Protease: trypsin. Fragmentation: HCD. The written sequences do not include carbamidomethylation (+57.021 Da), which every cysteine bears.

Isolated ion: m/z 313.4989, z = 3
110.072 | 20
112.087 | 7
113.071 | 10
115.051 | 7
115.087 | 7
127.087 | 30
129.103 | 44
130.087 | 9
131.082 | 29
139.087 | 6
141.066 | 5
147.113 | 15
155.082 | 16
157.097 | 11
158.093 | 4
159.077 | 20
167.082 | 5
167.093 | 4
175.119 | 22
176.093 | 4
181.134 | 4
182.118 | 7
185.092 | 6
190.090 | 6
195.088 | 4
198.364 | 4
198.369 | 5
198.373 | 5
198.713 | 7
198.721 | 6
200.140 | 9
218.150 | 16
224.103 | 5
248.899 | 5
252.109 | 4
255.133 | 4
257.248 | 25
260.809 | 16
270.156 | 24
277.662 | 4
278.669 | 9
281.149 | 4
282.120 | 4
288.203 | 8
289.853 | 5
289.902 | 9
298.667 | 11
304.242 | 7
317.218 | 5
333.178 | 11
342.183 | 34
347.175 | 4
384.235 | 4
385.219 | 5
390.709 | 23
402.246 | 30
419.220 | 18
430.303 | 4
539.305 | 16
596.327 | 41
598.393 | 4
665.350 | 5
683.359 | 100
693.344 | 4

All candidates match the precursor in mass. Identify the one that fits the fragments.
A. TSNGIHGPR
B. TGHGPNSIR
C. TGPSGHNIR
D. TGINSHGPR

C (TGPSGHNIR). Matched b and y ion counts: 2 for A, 5 for B, 12 for C and 4 for D.

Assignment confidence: almost certain, 99%
Marked peaks:
683.36 → y(6)
596.33 → y(5)
342.18 → y(6)²⁺
127.09 → int(GP-CO)
402.25 → y(3)
131.08 → a(2)
270.16 → y(4)²⁺
390.71 → y(7)²⁺
175.12 → y(1)
110.07 → immonium H
159.08 → b(2)
419.22 → y(8)²⁺
260.81 → y(7)³⁺
155.08 → int(GP)
539.31 → y(4)
298.67 → y(5)²⁺
333.18 → y(6)-H2O²⁺
157.10 → int(PS-CO)
288.20 → y(2)
112.09 → immonium R-NH3
185.09 → int(PS)
665.35 → y(6)-H2O
385.22 → y(3)-NH3
141.07 → b(2)-H2O
167.08 → int(PS-H2O)
195.09 → int(GH)
282.12 → int(SGH)
252.11 → int(HN)
167.09 → int(GH-CO)
158.09 → y(1)-NH3
384.24 → y(3)-H2O